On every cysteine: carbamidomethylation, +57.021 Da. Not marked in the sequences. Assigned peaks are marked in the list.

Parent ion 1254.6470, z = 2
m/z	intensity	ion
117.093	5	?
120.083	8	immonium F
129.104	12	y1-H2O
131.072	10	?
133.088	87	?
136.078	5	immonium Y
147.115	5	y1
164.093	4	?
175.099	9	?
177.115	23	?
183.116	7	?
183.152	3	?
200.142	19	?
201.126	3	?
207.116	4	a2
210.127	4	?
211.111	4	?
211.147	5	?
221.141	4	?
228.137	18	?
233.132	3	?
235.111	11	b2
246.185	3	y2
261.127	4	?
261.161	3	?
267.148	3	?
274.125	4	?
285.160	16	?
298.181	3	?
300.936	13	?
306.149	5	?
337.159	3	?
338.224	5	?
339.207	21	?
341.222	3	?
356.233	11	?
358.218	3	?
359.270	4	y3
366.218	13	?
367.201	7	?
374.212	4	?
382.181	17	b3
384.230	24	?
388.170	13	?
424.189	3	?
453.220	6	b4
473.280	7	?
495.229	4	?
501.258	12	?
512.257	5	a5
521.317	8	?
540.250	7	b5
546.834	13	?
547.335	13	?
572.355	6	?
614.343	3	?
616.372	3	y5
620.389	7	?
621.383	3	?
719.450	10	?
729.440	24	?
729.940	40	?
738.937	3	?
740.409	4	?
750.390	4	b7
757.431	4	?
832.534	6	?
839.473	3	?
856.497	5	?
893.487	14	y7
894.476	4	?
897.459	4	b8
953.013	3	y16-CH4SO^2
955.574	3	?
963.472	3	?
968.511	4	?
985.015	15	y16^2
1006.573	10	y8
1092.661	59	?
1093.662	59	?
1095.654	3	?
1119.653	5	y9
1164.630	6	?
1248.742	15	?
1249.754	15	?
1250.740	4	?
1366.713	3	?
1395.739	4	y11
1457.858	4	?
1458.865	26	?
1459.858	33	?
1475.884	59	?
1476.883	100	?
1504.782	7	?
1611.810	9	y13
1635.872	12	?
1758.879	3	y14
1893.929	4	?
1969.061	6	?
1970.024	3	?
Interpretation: AYFASPLFSEM[Oxidation]ELLYNEQLVK
Estimated confidence: 90%
PTMs: oxidation on M11
Molecular formula: C117H174N24O35S
Measured neutral mass: 2507.279 Da
Residues the ladder does not order: A1-Y2, P6-L7, S9-E10, M11-E12, Y15-N16, E17-Q18

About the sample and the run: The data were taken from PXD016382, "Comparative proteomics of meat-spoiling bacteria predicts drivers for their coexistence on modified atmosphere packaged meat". Sample conditions: material: bacterial cells; medium: meat simulation medium; time: exponential growth phase. The digest was prepared with trypsin. Tandem mass spectra were obtained on Q Exactive HF-X by means of HCD fragmentation.